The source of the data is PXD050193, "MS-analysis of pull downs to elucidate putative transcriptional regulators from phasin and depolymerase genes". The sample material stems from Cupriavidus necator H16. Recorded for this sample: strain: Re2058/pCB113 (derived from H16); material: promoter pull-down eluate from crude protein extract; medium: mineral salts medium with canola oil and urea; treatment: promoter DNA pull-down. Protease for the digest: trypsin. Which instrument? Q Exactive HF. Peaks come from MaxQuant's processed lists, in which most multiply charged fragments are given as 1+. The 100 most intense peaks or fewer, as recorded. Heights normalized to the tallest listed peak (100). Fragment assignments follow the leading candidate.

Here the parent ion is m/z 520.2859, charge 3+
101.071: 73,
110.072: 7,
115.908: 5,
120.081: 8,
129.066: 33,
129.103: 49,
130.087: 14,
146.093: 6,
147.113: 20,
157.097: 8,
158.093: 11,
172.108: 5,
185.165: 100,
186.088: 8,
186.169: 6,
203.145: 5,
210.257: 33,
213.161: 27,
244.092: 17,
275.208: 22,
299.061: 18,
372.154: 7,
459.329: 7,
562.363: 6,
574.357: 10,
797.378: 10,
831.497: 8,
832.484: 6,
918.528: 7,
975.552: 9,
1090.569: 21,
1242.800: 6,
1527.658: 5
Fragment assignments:
y1 147.11
y2 275.21
y4 459.33
y5 574.36
y8 831.50
y9 918.53
y10 975.55
y11 1090.57
b2 213.16
y1-H2O 129.10
y1-NH3 130.09
b9-H2O 797.38
a2 185.17
internal GA 129.07
internal VG 157.10
internal QD 244.09
internal GAQD 372.15
immonium Q 101.07
a2 isotope 186.17
Suggested sequence: IVGAQDGSSAVDAIKK - 99%
Modified residues: none
Chemical formula: C66H115N19O24
Calculated monoisotopic mass: 1557.8362 Da
Source protein: ABC-type transporter, periplasmic component: PAAT family (H16_A3310, Q0K6J2)
Protein positions: 142-157
Species: Cupriavidus necator
Order not fixed by the main ion series: I1-V2, G3-Q5, S9-V11, A13-I14